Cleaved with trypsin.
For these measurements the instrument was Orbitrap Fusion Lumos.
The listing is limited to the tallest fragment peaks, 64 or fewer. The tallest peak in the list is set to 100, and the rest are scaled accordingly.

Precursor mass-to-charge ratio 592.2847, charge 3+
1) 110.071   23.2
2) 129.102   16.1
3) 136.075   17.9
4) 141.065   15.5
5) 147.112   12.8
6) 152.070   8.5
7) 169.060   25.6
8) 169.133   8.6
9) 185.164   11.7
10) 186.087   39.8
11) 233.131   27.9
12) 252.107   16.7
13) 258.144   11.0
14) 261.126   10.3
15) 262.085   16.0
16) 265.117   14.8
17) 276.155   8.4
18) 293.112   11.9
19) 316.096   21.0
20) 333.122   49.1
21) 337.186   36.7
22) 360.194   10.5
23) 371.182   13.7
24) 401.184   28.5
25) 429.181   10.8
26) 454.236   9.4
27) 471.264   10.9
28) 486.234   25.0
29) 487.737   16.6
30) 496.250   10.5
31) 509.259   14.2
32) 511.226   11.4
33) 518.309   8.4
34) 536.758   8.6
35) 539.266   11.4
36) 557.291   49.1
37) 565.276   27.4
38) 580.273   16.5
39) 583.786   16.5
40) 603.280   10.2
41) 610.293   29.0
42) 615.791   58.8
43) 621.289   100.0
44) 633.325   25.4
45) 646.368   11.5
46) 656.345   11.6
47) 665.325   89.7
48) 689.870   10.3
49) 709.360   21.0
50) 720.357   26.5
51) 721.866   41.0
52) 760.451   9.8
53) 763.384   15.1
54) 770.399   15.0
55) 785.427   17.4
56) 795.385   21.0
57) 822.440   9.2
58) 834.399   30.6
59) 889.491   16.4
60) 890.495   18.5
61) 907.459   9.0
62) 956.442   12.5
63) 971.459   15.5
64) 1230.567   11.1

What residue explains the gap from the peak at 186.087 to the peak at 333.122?
A difference of 147.035 is observed; it matches methionine (M) with oxidation, residue mass 147.035.

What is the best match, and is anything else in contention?
ANM[+15.9949]IVASTHNVPTM[+15.9949]EK
Confidence in the match: 99%
Also possible: none in contention

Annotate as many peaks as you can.
147.112: y(1), 276.155: y(2), 621.289: y(5), 720.357: y(6), 834.399: y(7), 971.459: y(8), 486.234: y(8)(2+), 536.758: y(9)(2+), 580.273: y(10)(2+), 1230.567: y(11), 615.791: y(11)(2+), 665.325: y(12)(2+), 721.866: y(13)(2+), 795.385: y(14)(2+), 186.087: b(2), 333.122: b(3), 129.102: y(1)-18, 258.144: y(2)-18, 557.291: y(5)-64, 603.280: y(5)-18, 770.399: y(7)-64, 907.459: y(8)-64, 454.236: y(8)-64(2+), 633.325: y(12)-64(2+), 689.870: y(13)-64(2+), 763.384: y(14)-64(2+), 169.060: b(2)-17, 316.096: b(3)-17, 429.181: b(4)-17, 233.131: int(M[+15.9949]I-28), 252.107: int(HN), 261.126: int(M[+15.9949]I), 262.085: int(NM[+15.9949]), 360.194: int(M[+15.9949]IV), 110.071: Imm-H

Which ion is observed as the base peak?
m/z 621.289 is assigned as y(5), that is, the last 5 residues (PTMEK), charge 1+.

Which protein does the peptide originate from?
F420-non-reducing hydrogenase large subunit (HNP85_001409, A0A7J9NQH2), residues 392 to 407 (not unique: other genes encoding it, 5).

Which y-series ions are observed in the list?
y1, y2, y5, y6, y7, y8, y9, y10, y11, y12, y13 and y14.